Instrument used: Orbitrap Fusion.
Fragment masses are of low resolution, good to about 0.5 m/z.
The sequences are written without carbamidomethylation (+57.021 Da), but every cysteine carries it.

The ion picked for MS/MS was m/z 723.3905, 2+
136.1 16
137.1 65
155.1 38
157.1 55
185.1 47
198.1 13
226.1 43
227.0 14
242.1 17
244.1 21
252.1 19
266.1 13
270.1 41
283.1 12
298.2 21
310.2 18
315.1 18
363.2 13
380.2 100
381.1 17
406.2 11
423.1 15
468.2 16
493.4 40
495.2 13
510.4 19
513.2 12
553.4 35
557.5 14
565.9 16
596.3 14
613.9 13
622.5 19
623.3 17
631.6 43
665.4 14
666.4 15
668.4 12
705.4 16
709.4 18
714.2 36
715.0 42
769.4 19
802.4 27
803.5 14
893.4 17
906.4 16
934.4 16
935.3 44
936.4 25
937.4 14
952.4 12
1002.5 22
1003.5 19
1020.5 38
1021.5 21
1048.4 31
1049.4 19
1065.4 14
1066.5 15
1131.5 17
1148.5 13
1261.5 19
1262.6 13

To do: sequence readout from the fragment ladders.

The precursor ion (m/z 723.3905, charge 2+) has a neutral mass of 1444.766 Da.

Series: y; read from: C-terminus; start: water plus a proton (19.018):
y ion 155.1: +136.1 = an open gap
y ion 270.1: +115.0 = D
y ion 406.2: +136.1 = an open gap
y ion 553.4: +147.2 = F
y ion 668.4: +115.0 = D
y ion 769.4: +101.0 = T
y ion 906.4: +137.0 = H
y ion 1020.5: +114.1 = N
y ion 1148.5: +128.0 = K/Q
y ion 1261.5: +113.0 = L/I
Gap from the last y ion to MH+: 184.3 = possibly A + L/I, or P + S

b ladder, starting at 1.007 for a proton, read from the N-terminus:
b2 185.1: +184.1 = possibly A + L/I, or P + S
b3 298.2: +113.1 = L/I
b ion 893.4: +595.2 = an open gap

Reading, N- to C-terminus: (184.1 Da)L(K/Q)NHTDF(136.1 Da)D(136.1 Da) (unresolved stretches are given as masses). L stands for leucine or isoleucine, which have the same mass.

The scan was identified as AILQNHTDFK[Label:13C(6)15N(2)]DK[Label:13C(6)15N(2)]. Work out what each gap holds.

AI accounts for the 184.1 gap (calc. 184.121).
K[Label:13C(6)15N(2)] accounts for the 136.1 gap (calc. 136.109).
K[Label:13C(6)15N(2)] accounts for the 136.1 gap (calc. 136.109).
Calculated mass 1444.765 Da; observed 1444.766 Da.

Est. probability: 0.99
Annotated peaks: {"y1-18": 137.1, "y1": 155.1, "a2": 157.1, "b2": 185.1, "y2-18": 252.1, "y2": 270.1, "b3": 298.2, "y3": 406.2, "y4": 553.4, "y10^2": 631.6, "y5": 668.4, "prec-18^2": 714.2, "y6": 769.4, "b8": 893.4, "y7": 906.4, "y8-18": 1002.5, "y8": 1020.5, "y8 13C": 1021.5, "y9-17": 1131.5, "y9": 1148.5, "y10": 1261.5, "y10 13C": 1262.6}